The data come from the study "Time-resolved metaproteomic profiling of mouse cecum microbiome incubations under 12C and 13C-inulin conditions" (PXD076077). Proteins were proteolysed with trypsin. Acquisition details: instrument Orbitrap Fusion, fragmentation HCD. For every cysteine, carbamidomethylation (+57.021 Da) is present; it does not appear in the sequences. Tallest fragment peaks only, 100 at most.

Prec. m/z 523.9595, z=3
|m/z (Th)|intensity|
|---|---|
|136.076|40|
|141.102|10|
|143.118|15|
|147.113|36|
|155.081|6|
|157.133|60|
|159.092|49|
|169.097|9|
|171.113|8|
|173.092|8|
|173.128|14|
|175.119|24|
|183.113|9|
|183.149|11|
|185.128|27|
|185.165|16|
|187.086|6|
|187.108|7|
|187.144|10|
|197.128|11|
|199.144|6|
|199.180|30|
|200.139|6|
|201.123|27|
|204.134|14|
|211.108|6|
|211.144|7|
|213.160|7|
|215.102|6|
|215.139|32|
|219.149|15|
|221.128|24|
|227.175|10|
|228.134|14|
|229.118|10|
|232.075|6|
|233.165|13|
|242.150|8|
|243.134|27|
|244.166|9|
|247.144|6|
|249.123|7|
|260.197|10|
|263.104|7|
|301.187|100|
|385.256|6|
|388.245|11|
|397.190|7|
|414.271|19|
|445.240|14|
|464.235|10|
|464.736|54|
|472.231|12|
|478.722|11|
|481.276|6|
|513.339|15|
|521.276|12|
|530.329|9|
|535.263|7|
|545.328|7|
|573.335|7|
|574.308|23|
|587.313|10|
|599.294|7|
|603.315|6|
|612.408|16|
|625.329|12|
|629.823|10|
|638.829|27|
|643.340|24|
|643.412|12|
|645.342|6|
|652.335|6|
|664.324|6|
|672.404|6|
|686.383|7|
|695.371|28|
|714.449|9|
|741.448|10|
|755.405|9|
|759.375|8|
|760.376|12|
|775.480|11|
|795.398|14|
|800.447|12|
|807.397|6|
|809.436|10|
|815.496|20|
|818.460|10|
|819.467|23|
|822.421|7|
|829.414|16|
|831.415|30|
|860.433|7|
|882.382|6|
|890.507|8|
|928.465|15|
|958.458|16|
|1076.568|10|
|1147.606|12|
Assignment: KGTSAPTWEVVIPGK (confidence 0.99)
Mods: none
Chemical formula: C72H116N18O21
Calculated monoisotopic mass: 1568.8562 Da
Error: +0.3 ppm
Share of listed intensity explained: 24%
Bond coverage: 9 of 14
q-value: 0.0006
Measured neutral mass: 1568.857 Da
Peak annotations: 301.187 = y3 | 159.092 = Imm-W | 147.113 = y1 | 643.340 = b7 | 414.271 = y4 | 829.414 = b8 | 612.408 = y6 | 958.458 = b9 | 513.339 = y5 | 204.134 = y2 | 445.240 = b5 | 625.329 = b7-H2O | 741.448 = y7 | 169.097 = b2-NH3 | 187.108 = y2-NH3